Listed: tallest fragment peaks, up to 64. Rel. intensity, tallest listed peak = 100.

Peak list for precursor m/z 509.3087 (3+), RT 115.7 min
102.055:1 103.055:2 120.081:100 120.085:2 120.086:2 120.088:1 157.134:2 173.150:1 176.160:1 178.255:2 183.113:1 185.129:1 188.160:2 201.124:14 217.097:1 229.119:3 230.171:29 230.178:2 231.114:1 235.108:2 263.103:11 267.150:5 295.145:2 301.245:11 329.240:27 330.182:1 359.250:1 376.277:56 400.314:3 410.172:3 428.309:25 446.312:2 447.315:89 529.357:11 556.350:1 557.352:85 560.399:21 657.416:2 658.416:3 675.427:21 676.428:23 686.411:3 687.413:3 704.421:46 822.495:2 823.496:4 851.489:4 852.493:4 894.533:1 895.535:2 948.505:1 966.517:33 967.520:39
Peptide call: (+229.16)-VVEFFDLAK(+229.16)
Confidence in the match: almost certain
Runners-up: nothing close
Chemical formula: C68[13C]8H118N12[15N]2O18; Monoisotopic mass: 1524.8958 Da; Explained intensity: 95%; Source protein: Major membrane immunogen, membrane-anchored lipoprotein (Dhaf_1503, B8FP30); Protein positions: 275-283; Taxon: Desulfitobacterium hafniense; Measured neutral mass: 1524.904 Da; Specificity: one end was not made by the enzyme; Order not shown by the fragments: none
What each peak is:
| m/z | ion |
|---|---|
| 102.055 | imm. E |
| 120.081 | imm. F |
| 157.134 | LA-28 internal |
| 185.129 | LA internal |
| 201.124 | VE-28 internal |
| 229.119 | VE internal |
| 230.171 | intact tag |
| 235.108 | FD-28 internal |
| 263.103 | FD internal |
| 267.150 | FF-28 internal |
| 295.145 | FF internal |
| 301.245 | a1 |
| 329.240 | b1 |
| 359.250 | y1-17 |
| 376.277 | y1 |
| 400.314 | a2 |
| 410.172 | FFD internal |
| 428.309 | b2 |
| 447.315 | y2 |
| 529.357 | a3 |
| 557.352 | b3 |
| 560.399 | y3 |
| 657.416 | y4-18 |
| 675.427 | y4 |
| 676.428 | a4 |
| 686.411 | b4-18 |
| 704.421 | b4 |
| 822.495 | y5 |
| 823.496 | a5 |
| 851.489 | b5 |
| 948.505 | b6-18 |
| 966.517 | b6 |
| 967.520 | b6 13C |

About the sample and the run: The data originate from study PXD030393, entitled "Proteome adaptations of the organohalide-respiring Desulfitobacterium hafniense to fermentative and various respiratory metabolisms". The sample derives from Desulfitobacterium hafniense DCB-2. Conditions of this sample: strain: DCB-2; material: cells; extract: OFF-Gel peptide fraction; fraction: 02. The peptides come from proteins digested with trypsin. The instrument was Orbitrap Fusion Lumos, and the fragmentation method was HCD.